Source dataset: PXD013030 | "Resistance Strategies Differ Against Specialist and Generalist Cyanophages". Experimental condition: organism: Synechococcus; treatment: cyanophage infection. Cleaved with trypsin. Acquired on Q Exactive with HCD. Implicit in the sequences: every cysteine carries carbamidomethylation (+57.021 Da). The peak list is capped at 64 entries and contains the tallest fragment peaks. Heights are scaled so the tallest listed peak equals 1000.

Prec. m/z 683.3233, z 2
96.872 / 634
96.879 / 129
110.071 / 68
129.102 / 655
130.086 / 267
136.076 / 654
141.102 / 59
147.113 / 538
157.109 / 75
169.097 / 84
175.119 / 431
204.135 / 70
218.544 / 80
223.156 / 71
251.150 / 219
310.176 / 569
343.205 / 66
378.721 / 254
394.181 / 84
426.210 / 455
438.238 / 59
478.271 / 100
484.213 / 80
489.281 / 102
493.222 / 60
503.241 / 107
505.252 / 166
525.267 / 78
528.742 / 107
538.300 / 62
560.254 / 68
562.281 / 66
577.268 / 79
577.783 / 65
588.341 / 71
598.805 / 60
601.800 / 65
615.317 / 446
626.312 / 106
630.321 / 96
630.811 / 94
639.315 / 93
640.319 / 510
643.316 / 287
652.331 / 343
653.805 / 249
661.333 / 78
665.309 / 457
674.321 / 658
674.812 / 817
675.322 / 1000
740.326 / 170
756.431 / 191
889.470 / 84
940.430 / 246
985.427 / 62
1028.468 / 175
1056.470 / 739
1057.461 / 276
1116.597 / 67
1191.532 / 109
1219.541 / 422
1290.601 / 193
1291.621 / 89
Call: RPGDANETSGAYK - 99%
Share of listed intensity explained: 46% | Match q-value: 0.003 | Termini: one end was not made by the enzyme | Residues whose order the peaks leave open: R1-D4, A5-E7
Fragment annotation: [(129.102, "y1-H2O"), (130.086, "y1-NH3"), (136.076, "imm(Y)"), (147.113, "y1"), (310.176, "y2"), (426.210, "b4"), (438.238, "y4"), (484.213, "b10-H2O²⁺"), (493.222, "b10²⁺"), (525.267, "y5"), (528.742, "b11²⁺"), (626.312, "y6"), (674.321, "parent-H2O²⁺"), (674.812, "parent-NH3²⁺"), (740.326, "b7"), (940.430, "y9"), (985.427, "b10"), (1056.470, "b11"), (1191.532, "y12-H2O"), (1219.541, "b12")]